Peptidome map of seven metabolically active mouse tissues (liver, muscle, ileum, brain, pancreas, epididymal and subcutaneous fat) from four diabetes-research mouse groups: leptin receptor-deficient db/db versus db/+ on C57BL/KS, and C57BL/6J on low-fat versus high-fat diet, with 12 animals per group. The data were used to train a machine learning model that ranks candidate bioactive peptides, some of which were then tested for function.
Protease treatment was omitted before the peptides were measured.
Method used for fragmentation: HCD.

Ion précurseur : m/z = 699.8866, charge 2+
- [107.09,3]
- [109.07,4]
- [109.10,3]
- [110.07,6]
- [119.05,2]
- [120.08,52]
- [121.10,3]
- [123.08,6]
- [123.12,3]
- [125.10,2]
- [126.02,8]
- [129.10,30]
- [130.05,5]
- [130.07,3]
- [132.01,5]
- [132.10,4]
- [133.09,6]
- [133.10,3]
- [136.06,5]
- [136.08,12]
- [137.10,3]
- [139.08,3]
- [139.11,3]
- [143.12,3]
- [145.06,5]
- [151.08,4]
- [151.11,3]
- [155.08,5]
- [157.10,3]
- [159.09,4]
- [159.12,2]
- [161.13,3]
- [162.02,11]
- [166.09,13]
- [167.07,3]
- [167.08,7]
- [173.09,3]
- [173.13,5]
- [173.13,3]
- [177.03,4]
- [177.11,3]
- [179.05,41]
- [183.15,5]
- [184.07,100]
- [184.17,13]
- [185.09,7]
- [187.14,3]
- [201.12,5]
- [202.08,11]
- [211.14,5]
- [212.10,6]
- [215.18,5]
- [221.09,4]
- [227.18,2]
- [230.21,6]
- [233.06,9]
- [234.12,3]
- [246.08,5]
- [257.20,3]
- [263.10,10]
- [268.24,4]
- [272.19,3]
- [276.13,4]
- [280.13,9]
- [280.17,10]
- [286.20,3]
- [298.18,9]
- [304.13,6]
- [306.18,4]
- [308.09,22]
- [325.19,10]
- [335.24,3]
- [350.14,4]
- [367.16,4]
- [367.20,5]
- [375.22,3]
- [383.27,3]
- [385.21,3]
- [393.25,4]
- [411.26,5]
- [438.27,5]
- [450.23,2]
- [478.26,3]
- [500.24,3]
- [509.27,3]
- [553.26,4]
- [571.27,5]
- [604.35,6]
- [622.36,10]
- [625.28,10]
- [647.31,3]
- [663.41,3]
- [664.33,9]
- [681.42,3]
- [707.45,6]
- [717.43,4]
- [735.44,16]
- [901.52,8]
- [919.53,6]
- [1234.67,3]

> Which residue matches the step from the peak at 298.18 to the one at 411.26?
With a residue mass of 113.08, leucine or isoleucine (L/I) matches the gap of 113.08.

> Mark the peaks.
166.09 is y1 | 280.13 is y2 | 367.16 is y3 | 664.33 is y6 | 211.14 is b2 | 298.18 is b3 | 411.26 is b4 | 622.36 is b6 | 735.44 is b7 | 919.53 is b9 | 263.10 is y2-17 | 350.14 is y3-17 | 647.31 is y6-17 | 280.17 is b3-18 | 393.25 is b4-18 | 604.35 is b6-18 | 717.43 is b7-18 | 901.52 is b9-18 | 183.15 is a2 | 383.27 is a4 | 707.45 is a7 | 325.19 is internal-LPN | 385.21 is internal-PSLS | 438.27 is internal-LPNL | 509.27 is internal-PSLPN | 120.08 is Imm-F

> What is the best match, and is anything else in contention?
LPSLPNLPSLSNF
Confidence: 99%

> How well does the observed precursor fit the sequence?
We calculate m/z 699.8850, so the error is +2.3 ppm.